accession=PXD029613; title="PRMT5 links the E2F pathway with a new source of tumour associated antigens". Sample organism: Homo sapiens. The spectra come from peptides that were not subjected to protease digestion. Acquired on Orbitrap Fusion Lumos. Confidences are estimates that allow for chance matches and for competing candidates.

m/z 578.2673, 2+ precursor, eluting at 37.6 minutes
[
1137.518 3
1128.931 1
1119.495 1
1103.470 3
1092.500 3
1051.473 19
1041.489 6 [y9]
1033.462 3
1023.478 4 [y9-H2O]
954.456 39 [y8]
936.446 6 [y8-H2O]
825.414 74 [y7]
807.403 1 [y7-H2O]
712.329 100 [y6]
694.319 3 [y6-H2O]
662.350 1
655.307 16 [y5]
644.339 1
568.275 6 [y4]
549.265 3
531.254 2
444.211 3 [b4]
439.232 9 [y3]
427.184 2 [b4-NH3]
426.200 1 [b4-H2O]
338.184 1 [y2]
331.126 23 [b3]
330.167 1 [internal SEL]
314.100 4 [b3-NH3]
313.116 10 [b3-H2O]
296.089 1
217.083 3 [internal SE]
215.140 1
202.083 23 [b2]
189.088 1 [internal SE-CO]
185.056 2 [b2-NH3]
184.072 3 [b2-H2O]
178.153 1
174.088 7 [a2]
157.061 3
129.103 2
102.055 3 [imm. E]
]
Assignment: NSELGSETRY (confidence 99%)
Mods: none | Formula: C47H74N14O20 | Monoisotopic mass: 1154.5204 Da | Error: -0.3 ppm | Explained intensity: 88% | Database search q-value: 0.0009 | Organism: Homo sapiens | Measured neutral mass: 1154.520 Da | Residues whose order the peaks leave open: R9-Y10